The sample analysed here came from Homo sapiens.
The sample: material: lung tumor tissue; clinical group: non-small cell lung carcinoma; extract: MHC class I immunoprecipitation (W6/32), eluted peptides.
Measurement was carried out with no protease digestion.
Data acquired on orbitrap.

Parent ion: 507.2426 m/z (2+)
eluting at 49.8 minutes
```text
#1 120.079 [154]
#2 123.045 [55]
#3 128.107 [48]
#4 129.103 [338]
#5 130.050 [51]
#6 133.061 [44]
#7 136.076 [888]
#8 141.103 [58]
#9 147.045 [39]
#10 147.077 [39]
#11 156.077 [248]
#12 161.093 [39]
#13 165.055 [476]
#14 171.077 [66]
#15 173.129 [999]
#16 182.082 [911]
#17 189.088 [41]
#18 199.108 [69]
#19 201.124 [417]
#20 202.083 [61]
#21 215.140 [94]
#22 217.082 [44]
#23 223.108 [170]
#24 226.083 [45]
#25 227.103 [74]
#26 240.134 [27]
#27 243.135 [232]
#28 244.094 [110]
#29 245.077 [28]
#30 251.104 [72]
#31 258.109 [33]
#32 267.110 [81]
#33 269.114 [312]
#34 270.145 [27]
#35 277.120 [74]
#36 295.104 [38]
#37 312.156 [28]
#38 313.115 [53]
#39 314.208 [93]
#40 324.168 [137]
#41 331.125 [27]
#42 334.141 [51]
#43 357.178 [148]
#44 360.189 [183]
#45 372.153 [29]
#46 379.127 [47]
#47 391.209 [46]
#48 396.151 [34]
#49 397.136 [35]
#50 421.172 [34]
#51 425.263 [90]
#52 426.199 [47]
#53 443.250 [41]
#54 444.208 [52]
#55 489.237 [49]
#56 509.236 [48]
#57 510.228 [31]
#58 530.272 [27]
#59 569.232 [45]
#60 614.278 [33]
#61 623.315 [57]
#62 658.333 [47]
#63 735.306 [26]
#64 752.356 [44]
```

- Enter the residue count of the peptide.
  Peptide length = 9 residues.

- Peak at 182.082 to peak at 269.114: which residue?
  The interval measures 87.032 and matches serine (S), residue mass 87.032.

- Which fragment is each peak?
  182.082: y1
269.114: y2
201.124: b2
314.208: b3
443.250: b4
251.104: y2-H2O
173.129: a2
161.093: int ST-CO
171.077: int ST-H2O
189.088: int ST
202.083: int NS
215.140: int LE-CO
226.083: int EN-H2O
243.135: int LE
244.094: int EN
313.115: int ENS-H2O
331.125: int ENS
357.178: int LEN
444.208: int LENS
136.076: Y immonium

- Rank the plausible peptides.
  TVLENSTSY
Match probability: 0.95

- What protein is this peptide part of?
  Acid ceramidase (ASAH1, Q13510), residues 255 to 263.